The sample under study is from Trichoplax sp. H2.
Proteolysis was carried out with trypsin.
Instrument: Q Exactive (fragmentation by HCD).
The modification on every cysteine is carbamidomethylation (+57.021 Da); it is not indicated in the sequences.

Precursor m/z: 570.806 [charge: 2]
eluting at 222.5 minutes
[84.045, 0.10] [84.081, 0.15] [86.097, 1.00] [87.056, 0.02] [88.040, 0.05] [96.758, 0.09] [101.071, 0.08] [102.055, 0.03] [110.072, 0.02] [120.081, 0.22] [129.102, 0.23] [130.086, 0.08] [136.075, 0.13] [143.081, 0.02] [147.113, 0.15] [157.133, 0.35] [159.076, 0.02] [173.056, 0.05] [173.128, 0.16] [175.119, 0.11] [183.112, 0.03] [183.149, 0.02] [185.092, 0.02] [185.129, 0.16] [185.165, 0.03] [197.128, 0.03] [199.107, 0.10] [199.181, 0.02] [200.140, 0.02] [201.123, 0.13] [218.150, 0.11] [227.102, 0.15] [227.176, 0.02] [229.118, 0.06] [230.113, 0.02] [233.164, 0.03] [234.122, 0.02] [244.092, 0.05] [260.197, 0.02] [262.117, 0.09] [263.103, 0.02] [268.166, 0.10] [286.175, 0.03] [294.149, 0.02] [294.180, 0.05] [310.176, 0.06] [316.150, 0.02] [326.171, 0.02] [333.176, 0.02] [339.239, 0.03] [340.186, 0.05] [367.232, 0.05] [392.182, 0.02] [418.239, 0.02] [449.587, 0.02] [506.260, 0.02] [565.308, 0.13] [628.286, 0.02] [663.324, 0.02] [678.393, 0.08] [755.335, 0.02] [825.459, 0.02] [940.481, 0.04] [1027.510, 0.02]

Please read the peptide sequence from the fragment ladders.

Taking the precursor at m/z 570.806 with its charge of 2+, we get a neutral mass of 1139.597 Da.

The y ions, taken from the C-terminus, build up from water plus a proton (19.018):
y1 175.119: +156.101 = R
y(n) 418.239: +243.120 = a gap (could be D + K, or G + W, or R + S, in either order)
y(n) 565.308: +147.069 = F
y(n) 678.393: +113.085 = L/I
y(n) 825.459: +147.066 = F
y(n) 940.481: +115.022 = D
y(n) 1027.510: +87.029 = S
MH+ exceeds the last y ion by 113.09, corresponding to L/I

Beginning at a proton (1.007), read the b ions from the N-terminus:
b2 201.123: +200.116 = a gap (could be L/I + S, or T + V, in either order)
b3 316.150: +115.027 = D

What the steps support is LSDFLF[243.120 Da]R; they leave the rest open. Read L as L or I.

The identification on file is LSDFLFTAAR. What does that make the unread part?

243.120 = TAA (calculated 243.122)
The whole peptide comes to 1139.598 Da, against 1139.597 measured.

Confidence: 99%
Annotated peaks: 86.097 immonium L/I | 88.040 immonium D | 120.081 immonium F | 173.128 a2+ | 175.119 y1+ | 183.112 b2-H2O+ | 201.123 b2+ | 316.150 b3+ | 418.239 y4+ | 565.308 y5+ | 678.393 y6+ | 825.459 y7+ | 940.481 y8+ | 1027.510 y9+